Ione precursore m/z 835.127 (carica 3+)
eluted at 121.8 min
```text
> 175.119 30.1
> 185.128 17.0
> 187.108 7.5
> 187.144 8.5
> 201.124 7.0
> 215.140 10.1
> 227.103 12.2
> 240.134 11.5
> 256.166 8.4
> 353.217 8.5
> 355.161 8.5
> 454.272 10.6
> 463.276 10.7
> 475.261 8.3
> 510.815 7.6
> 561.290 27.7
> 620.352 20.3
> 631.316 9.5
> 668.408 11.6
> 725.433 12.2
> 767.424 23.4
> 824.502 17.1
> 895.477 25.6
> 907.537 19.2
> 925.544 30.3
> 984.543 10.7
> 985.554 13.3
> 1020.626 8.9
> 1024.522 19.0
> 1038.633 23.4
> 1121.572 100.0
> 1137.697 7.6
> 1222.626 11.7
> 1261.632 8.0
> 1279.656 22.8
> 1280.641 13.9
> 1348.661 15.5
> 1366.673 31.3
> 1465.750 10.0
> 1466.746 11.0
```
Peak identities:
| m/z | ion |
|---|---|
| 175.119 | y1 |
| 187.108 | internal VS |
| 187.144 | internal TI-CO |
| 201.124 | internal VT |
| 215.140 | internal TI |
| 227.103 | internal PE |
| 240.134 | b2-NH3 |
| 353.217 | b3-NH3 |
| 355.161 | internal PEQ |
| 454.272 | b9-H2O^2 |
| 463.276 | b9^2 |
| 510.815 | b10-H2O^2 |
| 561.290 | y9^2 |
| 620.352 | y5 |
| 631.316 | y11-H2O^2 |
| 668.408 | b6 |
| 725.433 | b7 |
| 767.424 | y6 |
| 824.502 | b8 |
| 895.477 | y7 |
| 907.537 | b9-H2O |
| 925.544 | b9 |
| 1020.626 | b10-H2O |
| 1024.522 | y8 |
| 1038.633 | b10 |
| 1121.572 | y9 |
| 1137.697 | b11 |
| 1222.626 | y10 |
| 1261.632 | y11-H2O |
| 1279.656 | y11 |
| 1348.661 | y12-H2O |
| 1366.673 | y12 |
| 1465.750 | y13 |
| 1466.746 | y13 isotope |
Top hit: KQLGQLGVTIVSGTPEQFGQFIR
How sure: 0.99
Calculated mass: 2502.3595 Da
Share of listed intensity explained: 89%
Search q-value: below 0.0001
Protein: Extra-cytoplasmic solute receptor protein (bug, Q1LFK6)
Protein positions: 295-317
Order not fixed by the main ion series: K1-L6, G19-I22

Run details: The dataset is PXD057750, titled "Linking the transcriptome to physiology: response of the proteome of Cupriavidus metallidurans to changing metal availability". The sample was sourced from Cupriavidus metallidurans CH34. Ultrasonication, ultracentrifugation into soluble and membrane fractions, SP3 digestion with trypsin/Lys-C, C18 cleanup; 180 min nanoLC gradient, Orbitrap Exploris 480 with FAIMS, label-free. Proteins were subjected to digestion with trypsin. The spectra come from Orbitrap Exploris 480, and fragmentation was by HCD.